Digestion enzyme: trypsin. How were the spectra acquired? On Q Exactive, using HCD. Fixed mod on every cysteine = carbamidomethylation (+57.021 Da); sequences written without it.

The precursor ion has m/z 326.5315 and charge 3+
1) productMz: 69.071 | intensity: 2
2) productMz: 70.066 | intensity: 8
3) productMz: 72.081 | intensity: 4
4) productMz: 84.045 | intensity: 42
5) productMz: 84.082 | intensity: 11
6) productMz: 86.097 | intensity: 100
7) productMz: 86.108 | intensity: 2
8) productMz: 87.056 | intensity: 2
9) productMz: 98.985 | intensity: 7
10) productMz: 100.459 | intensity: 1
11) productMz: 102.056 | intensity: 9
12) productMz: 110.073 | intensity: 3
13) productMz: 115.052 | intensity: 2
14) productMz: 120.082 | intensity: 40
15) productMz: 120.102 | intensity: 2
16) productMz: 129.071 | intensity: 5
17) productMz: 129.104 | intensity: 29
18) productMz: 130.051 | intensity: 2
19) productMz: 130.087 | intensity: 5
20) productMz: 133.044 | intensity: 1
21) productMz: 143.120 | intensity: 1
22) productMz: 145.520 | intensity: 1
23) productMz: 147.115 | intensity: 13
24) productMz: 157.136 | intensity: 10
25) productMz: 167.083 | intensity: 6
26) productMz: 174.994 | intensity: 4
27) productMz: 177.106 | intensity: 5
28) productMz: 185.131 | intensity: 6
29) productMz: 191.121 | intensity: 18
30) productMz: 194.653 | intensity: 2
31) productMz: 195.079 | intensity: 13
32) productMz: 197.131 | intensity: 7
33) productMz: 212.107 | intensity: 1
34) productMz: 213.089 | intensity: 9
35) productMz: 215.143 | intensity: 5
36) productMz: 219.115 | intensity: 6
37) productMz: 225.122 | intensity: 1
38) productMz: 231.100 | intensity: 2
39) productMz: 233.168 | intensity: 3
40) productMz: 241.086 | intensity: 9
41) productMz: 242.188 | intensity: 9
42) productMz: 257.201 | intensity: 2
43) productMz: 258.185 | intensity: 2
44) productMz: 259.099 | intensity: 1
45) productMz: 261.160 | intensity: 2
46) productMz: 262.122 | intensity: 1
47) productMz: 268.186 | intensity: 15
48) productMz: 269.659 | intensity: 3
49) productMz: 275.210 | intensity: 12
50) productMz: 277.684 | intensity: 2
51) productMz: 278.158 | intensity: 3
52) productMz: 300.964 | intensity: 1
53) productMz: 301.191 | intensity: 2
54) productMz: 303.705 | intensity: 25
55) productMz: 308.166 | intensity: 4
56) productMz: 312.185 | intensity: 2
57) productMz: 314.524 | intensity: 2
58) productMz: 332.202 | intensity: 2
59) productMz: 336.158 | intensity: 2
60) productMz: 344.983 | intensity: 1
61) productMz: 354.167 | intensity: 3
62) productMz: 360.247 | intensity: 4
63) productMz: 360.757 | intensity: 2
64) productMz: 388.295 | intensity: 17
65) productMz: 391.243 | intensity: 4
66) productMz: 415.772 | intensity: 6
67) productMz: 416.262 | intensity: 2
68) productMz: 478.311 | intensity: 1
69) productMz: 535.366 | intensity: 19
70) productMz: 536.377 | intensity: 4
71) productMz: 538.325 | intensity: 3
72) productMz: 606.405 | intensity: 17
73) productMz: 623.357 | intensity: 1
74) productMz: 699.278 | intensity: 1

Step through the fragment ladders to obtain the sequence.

Neutral precursor mass: 976.573 Da, from m/z 326.5315 at charge 3+.

y series from the C-terminal end, starting value H2O + H+ (19.018):
y1 147.115: +128.097 = K
y2 275.210: +128.095 = K
y3 388.295: +113.085 = L/I
y4 535.366: +147.071 = F
y5 606.405: +71.039 = A
End of the y ladder to MH+: 371.17 = a stretch that the mass alone does not identify

Result: <gap 371.17>AFLKK, incomplete where a mass is shown. I and L are not distinguished.

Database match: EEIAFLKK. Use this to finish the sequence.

371.17 = EEI (calculated 371.169)
Whole peptide: calculated 976.559 Da, measured 976.573.

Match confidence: high
Annotation: 84.045 -> imm E-18, 84.082 -> imm K-17, 86.097 -> imm L/I, 102.056 -> a1, 120.082 -> imm F, 129.104 -> y1-18, 130.087 -> y1-17, 147.115 -> y1, 157.136 -> int(IA-28), 185.131 -> int(IA), 191.121 -> int(AF-28), 194.653 -> y3^2, 219.115 -> int(AF), 231.100 -> a2, 233.168 -> int(FL-28), 241.086 -> b2-18, 242.188 -> int(LK), 257.201 -> y2-18, 258.185 -> y2-17, 259.099 -> b2, 261.160 -> int(FL), 268.186 -> y4^2, 275.210 -> y2, 303.705 -> y5^2, 332.202 -> int(IAF), 354.167 -> b3-18, 360.247 -> y6^2, 388.295 -> y3, 416.262 -> y7-17^2, 535.366 -> y4, 606.405 -> y5